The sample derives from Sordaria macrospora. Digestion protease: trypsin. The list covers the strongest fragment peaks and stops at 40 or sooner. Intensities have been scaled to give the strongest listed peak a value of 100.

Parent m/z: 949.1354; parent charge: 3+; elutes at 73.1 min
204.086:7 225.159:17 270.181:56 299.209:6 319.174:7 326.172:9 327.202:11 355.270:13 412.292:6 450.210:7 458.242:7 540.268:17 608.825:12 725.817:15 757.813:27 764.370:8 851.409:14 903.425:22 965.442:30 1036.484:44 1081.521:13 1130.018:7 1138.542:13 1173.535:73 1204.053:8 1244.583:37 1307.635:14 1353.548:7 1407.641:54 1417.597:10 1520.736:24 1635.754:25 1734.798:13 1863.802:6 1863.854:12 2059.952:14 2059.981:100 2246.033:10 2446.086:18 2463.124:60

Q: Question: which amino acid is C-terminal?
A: R = arginine.

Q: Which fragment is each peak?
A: 2059.981 y19, 1173.535 y11, 2463.124 y23, 270.181 b3, 1407.641 y13, 1036.484 y10, 1244.583 y12, 965.442 y9, 1635.754 y15, 1520.736 y14, 2446.086 y23-NH3, 540.268 int PVEVD, 851.409 y8, 1734.798 y16, 1863.854 y17, 327.202 int GVIG, 326.172 int PVE, 764.370 y7, 319.174 y3, 450.210 y4

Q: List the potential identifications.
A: LGVIGMNTPVEVDIYAHANSTNVMGSR (99%)

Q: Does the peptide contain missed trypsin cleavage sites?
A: Missed cleavages: none.

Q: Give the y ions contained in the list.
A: y3, y4, y7, y8, y9, y10, y11, y12, y13, y14, y15, y16, y17, y19 and y23.

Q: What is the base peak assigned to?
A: The signal at m/z 2059.981 corresponds to y19, namely the last 19 residues (PVEVDIYAHANSTNVMGSR), charge 1+.